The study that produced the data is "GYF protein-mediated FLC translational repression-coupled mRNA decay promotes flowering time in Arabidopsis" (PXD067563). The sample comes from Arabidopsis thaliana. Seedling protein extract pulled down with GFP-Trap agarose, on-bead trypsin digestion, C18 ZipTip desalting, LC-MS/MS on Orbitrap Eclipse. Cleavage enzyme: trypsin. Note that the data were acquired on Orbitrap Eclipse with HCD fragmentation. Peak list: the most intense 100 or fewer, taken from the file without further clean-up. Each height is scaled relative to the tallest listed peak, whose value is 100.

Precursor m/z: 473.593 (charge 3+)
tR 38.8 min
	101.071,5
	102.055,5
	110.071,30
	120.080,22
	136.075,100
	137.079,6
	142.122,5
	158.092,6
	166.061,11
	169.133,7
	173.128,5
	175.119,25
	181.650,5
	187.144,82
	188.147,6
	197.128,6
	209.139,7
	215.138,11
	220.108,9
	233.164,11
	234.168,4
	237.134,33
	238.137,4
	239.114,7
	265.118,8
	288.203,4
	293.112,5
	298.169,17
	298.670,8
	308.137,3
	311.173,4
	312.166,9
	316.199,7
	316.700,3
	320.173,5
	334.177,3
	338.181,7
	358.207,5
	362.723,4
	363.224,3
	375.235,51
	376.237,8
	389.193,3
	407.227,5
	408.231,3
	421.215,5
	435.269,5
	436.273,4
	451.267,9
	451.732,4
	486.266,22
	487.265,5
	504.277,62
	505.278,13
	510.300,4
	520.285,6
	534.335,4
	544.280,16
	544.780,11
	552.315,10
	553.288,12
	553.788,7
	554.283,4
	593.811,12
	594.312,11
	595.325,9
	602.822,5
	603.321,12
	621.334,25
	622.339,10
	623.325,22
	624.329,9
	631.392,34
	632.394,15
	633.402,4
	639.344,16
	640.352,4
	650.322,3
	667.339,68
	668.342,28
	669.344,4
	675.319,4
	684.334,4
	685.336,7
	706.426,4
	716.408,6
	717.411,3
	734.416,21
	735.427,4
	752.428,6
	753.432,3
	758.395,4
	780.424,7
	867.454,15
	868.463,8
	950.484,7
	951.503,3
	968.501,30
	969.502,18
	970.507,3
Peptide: TIVHTSIYESLR
Reliability: 99%
Explained intensity: 73%
Source protein: Flavin-containing monooxygenase FMO GS-OX1 (FMOGS-OX1, Q9SS04)
Protein positions: 67-78
Taxon: Arabidopsis thaliana
Observed mass: 1417.757 Da
Interpreted peaks: 136.08 is imm Y; 187.14 is a2; 667.34 is y5; 504.28 is y4; 375.24 is y3; 237.13 is internal-VH; 968.50 is y8; 110.07 is imm H; 668.34 is y5 M+1; 175.12 is y1; 621.33 is b6-18; 486.27 is y4-18; 734.42 is b7-18; 969.50 is y8 M+1; 639.34 is b6; 544.28 is y9-18^2+; 867.45 is y7; 505.28 is y4 M+1; 593.81 is y10-18^2+; 553.29 is y9^2+; 594.31 is y10-18^2+ M+1; 215.14 is b2; 544.78 is y9-18^2+ M+1; 552.32 is b5; 622.34 is b6-18 M+1; 451.27 is b4; 868.46 is y7 M+1; 376.24 is y3 M+1; 265.12 is internal-YE-28; 553.79 is y9^2+ M+1; 950.48 is y8-18; 780.42 is y6; 338.18 is internal-VHT; 239.11 is internal-HT; 209.14 is internal-VH-28; 188.15 is a2 M+1; 752.43 is b7; 197.13 is b2-18; 137.08 is imm Y M+1; 158.09 is y1-17; 293.11 is internal-YE; 487.27 is y4-18 M+1; 602.82 is y10^2+; 320.17 is b6^2+; 102.06 is imm E; 358.21 is y3-17; 669.34 is y5 M+2; 288.20 is y2; 311.17 is b6-18^2+; 640.35 is b6 M+1; 238.14 is internal-VH M+1; 753.43 is b7 M+1; 334.18 is y5^2+; 970.51 is y8 M+2